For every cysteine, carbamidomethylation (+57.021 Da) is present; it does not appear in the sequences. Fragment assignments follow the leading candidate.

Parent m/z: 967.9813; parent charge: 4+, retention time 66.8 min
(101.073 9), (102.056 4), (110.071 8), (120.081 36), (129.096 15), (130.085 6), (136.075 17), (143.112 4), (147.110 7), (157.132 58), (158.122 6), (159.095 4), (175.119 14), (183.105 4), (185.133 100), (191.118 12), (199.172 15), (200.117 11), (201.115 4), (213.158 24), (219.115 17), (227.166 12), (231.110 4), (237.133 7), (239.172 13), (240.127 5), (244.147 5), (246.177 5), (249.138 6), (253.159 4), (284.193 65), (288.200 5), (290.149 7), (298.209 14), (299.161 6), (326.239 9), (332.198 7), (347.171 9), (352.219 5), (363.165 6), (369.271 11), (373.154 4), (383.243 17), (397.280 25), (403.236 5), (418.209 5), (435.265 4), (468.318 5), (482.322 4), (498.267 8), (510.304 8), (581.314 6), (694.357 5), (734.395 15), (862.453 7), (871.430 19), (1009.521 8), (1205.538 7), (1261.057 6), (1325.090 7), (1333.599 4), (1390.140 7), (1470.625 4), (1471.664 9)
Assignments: no assignments
Likeliest peptide: no confident match
Precursor neutral mass: 3867.896 Da

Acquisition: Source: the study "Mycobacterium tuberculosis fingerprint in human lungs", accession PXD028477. Organisms in this study: Homo sapiens and Mycobacterium tuberculosis H37Rv. Proteins were digested with trypsin. The instrument in this experiment was Q Exactive HF-X.